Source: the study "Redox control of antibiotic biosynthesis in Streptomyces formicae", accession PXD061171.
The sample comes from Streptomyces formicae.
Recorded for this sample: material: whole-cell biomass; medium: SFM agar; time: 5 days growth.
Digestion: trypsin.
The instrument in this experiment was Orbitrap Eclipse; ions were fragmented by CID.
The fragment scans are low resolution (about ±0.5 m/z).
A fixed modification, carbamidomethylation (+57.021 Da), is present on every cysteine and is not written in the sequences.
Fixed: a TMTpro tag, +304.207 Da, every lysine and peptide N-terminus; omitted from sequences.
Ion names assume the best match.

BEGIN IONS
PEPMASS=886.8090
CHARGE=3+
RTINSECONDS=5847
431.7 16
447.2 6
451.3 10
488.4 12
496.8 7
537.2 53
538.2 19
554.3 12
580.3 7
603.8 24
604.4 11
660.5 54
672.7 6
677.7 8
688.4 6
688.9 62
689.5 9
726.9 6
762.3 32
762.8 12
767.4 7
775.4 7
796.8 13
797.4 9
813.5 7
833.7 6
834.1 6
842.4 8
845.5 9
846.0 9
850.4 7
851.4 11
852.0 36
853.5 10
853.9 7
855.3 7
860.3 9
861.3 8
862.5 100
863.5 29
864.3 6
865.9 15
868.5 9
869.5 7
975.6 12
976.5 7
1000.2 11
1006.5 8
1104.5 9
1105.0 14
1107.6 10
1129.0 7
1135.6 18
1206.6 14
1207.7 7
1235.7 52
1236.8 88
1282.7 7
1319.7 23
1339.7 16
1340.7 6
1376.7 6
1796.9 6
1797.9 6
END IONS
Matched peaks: 451.3 = y1 +K; 580.3 = y2 +E; 862.5 = y5 +PAN; 431.7 = y5 2+; 975.6 = y6 +L; 488.4 = y6 2+; 1135.6 = y7 +C; 1282.7 = y8 +F; 1339.7 = y9 +G; 726.9 = y10 2+ +I; 496.8 = b6 2+; 1107.6 = b7 +D; 554.3 = b7 2+; 1206.6 = b8 +V; 603.8 = b8 2+; 1319.7 = b9 +I; 660.5 = b9 2+; 1376.7 = b10 +G; 688.9 = b10 2+; 762.3 = b11 2+ +F; 842.4 = b12 2+ +C; 1796.9 = b13 +L; 1105.0 = b17 2+; 845.5 = y5-NH3; 767.4 = y11-H2O 2+; 833.7 = b12-H2O 2+; 863.5 = y5 isotope; 976.5 = y6 isotope; 1207.7 = b8 isotope; 1340.7 = y9 isotope; 1797.9 = b13 isotope
Top candidate: TTWAEVDVIGFCLPANEK (high)
Molecular formula: C108[13C]14H190N24[15N]4O35S | Calculated mass: 2657.4020 Da | Explained intensity: 53% | Species: Streptomyces formicae